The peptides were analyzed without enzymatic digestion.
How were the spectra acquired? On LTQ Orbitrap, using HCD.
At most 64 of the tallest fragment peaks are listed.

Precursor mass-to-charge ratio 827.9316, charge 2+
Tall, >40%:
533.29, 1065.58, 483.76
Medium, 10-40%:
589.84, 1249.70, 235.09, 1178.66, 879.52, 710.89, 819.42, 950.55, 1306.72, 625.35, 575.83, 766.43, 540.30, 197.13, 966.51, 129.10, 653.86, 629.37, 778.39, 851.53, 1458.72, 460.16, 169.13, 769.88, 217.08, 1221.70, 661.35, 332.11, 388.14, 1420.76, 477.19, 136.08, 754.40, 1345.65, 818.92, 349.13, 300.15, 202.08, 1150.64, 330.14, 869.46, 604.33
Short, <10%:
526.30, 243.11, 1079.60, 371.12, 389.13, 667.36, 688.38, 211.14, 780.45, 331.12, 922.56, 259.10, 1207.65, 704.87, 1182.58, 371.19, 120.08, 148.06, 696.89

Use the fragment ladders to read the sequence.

Taking the precursor at m/z 827.9316 with its charge of 2+, we get a neutral mass of 1653.849 Da.

y series from the C-terminal end, starting value H2O + H+ (19.018):
y1 148.06: +129.04 = E
y2 235.09: +87.03 = S
y3 349.13: +114.04 = N
y? 477.19: +128.06 = tentatively Q, or A + G, order unknown
y? 1182.58: +705.39 = an unassigned stretch
y? 1345.65: +163.07 = Y
y? 1458.72: +113.07 = L/I
Last y -> MH+ (whole peptide): 196.14 = tentatively P + V, order unknown

Start at 1.007 (a proton) and follow the b series from the N-terminus:
b2 197.13: +196.12 = tentatively P + V, order unknown
b? 629.37: +432.24 = an unassigned stretch
b? 766.43: +137.06 = H
b? 879.52: +113.09 = L/I
b? 950.55: +71.03 = A
b? 1065.58: +115.03 = D
b? 1178.66: +113.08 = L/I
b? 1249.70: +71.04 = A
b? 1306.72: +57.02 = G
b? 1420.76: +114.04 = N
Difference between MH+ less water and the last b ion: 216.09 = tentatively C + L/I, or D + T, or E + S, order unknown

From b 629.37, y 1182.58 and the neutral mass: 156.09 = R

Partial sequence: (196.12 Da)LYRHLADLAGNSE. Any L could be I.

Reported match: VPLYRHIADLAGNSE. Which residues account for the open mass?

196.12: VP, 196.121 by calculation
Calculated mass 1653.847 Da; observed 1653.849 Da.

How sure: 99%
Ion assignments: y1+ at 148.06; y2+ at 235.09; y3+ at 349.13; y5+ at 477.19; y11+ at 1182.58; y12+ at 1345.65; y13+ at 1458.72; y14++ at 778.39; b2+ at 197.13; b5+ at 629.37; b6+ at 766.43; b7+ at 879.52; b8+ at 950.55; b9+ at 1065.58; b9++ at 533.29; b10+ at 1178.66; b10++ at 589.84; b11+ at 1249.70; b11++ at 625.35; b12+ at 1306.72; b12++ at 653.86; b13+ at 1420.76; b13++ at 710.89; b14++ at 754.40; y2-H2O+ at 217.08; y3-H2O+ at 331.12; y3-NH3+ at 332.11; y4-H2O+ at 388.14; y4-NH3+ at 389.13; y5-NH3+ at 460.16; y14-NH3++ at 769.88; a2+ at 169.13; a7+ at 851.53; a8+ at 922.56; a11+ at 1221.70; precursor-H2O++ at 818.92; precursor-NH3++ at 819.42; internal NS at 202.08; internal PL at 211.14; internal AGN at 243.11; internal GNS at 259.10; internal IAD at 300.15; internal AGNS at 330.14; internal ADLA at 371.19; internal PLYRH at 667.36; internal PLYRHI at 780.45; immonium Y at 136.08